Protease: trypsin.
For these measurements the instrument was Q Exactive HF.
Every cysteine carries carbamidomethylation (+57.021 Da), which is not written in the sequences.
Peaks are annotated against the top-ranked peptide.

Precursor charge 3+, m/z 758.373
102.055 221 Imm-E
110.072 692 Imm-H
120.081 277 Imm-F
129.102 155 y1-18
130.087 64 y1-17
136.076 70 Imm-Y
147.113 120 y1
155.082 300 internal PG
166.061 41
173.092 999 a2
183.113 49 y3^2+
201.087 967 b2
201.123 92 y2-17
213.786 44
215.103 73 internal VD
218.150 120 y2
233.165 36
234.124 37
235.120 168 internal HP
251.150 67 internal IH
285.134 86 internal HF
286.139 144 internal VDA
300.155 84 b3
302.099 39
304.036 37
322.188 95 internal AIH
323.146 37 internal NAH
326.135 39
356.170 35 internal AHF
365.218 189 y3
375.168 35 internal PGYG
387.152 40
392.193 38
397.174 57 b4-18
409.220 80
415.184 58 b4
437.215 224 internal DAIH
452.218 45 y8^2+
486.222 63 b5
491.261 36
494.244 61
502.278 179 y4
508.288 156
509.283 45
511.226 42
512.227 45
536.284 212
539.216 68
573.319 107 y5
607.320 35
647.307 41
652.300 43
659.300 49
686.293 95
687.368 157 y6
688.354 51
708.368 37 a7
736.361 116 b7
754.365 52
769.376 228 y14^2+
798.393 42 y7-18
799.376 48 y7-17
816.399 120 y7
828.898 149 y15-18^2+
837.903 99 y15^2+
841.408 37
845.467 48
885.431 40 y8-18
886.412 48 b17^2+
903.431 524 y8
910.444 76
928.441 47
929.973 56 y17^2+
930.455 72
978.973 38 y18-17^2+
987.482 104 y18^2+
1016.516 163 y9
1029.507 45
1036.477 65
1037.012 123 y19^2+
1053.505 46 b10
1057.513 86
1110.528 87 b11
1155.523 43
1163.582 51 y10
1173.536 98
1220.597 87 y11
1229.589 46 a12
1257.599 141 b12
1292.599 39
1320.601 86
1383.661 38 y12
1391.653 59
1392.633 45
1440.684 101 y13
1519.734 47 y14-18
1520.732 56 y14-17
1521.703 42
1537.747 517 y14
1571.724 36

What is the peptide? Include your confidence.
#1 AEVDAIHPGYGFLSENAHFAK (99%)

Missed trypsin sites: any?
None.

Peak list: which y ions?
y1, y2, y3, y4, y5, y6, y7, y8, y9, y10, y11, y12, y13, y14, y15, y17, y18 and y19.

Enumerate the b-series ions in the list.
b2, b3, b4, b5, b7, b10, b11, b12 and b17.